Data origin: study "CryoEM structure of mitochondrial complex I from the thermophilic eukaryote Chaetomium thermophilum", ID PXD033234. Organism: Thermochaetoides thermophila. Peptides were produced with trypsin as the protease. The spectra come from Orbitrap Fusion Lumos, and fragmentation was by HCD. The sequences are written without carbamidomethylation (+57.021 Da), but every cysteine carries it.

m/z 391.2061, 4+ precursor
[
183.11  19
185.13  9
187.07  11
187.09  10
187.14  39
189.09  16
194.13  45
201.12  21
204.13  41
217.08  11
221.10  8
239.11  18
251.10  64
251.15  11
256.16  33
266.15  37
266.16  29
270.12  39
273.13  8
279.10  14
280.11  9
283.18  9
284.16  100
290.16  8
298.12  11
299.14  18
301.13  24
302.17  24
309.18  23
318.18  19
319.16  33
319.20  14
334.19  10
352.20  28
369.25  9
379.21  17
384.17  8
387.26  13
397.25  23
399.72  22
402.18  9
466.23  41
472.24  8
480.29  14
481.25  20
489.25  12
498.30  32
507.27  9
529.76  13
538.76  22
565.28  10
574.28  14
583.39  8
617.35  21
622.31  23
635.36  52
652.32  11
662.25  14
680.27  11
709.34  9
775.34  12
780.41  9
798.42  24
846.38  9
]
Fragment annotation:
498.30,y4
635.36,y5 +H
318.18,y5++
798.42,y6 +Y
399.72,y6++
481.25,y7++ +Y
538.76,y8++ +D
574.28,y9++ +A
201.12,b2 +IS
302.17,b3 +T
266.16,y2-H2O
480.29,y4-H2O
617.35,y5-H2O
309.18,y5-H2O++
780.41,y6-H2O
472.24,y7-H2O++
529.76,y8-H2O++
622.31,y10-NH3++
183.11,b2-H2O
284.16,b3-H2O
397.25,b4-H2O
334.19,int. HTI-H2O
352.20,int. HTI
384.17,int. YHT-H2O
402.18,int. YHT
489.25,int. HTIH
Suggested sequence: ISTIADYYHTIHK (99%)
Modified residues: none | Mass error: +1.1 ppm | Intensity explained: 46% | Backbone bonds with an ion: 8 of 12 | Organism: Chaetomium thermophilum | Order not shown by the fragments: I1-S2, T10-K13